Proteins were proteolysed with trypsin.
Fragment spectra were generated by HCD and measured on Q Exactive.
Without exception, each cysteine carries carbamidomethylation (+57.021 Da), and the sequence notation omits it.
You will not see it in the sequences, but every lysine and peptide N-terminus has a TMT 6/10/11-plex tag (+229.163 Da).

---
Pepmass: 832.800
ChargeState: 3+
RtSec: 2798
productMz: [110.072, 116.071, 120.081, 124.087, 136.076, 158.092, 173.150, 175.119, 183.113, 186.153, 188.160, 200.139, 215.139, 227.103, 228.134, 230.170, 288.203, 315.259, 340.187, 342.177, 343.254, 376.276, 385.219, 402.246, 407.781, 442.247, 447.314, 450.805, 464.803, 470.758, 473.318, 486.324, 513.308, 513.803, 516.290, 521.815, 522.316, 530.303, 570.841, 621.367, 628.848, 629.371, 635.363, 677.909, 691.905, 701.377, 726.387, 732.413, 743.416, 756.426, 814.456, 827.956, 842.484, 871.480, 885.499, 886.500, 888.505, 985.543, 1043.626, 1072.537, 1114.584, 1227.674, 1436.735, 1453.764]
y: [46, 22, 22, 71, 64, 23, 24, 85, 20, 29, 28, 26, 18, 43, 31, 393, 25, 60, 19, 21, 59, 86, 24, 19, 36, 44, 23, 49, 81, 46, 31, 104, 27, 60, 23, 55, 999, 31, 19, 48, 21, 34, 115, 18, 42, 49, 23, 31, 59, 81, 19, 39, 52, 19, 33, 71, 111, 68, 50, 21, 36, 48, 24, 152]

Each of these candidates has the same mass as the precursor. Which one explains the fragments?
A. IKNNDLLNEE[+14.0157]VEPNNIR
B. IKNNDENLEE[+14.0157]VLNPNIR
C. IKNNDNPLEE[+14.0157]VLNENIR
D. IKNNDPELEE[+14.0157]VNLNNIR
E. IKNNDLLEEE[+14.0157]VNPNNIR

D. Count the b and y ions that match: 10 for A, 9 for B, 9 for C, 21 for D and 11 for E.

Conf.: 0.90
Annotated peaks:
158.092 → y1-NH3
175.119 → y1
200.139 → int(NL-CO)
227.103 → int(PE)
228.134 → int(NL)
230.170 → whole tag
288.203 → y2
315.259 → a1
340.187 → int(PEL)
342.177 → int(NLN)
343.254 → b1
385.219 → y3-NH3
402.246 → y3
407.781 → b3^2
464.803 → b4^2
513.308 → b5-H2O^2
513.803 → b5-NH3^2
516.290 → y4
522.316 → b5^2
570.841 → b6^2
629.371 → y5
635.363 → b7^2
691.905 → b8^2
701.377 → int(KNND)
726.387 → y6-NH3
743.416 → y6
756.426 → b9^2
827.956 → b10^2
842.484 → y7
985.543 → y8
1043.626 → b5
1114.584 → y9
1227.674 → y10
1436.735 → y12-NH3
1453.764 → y12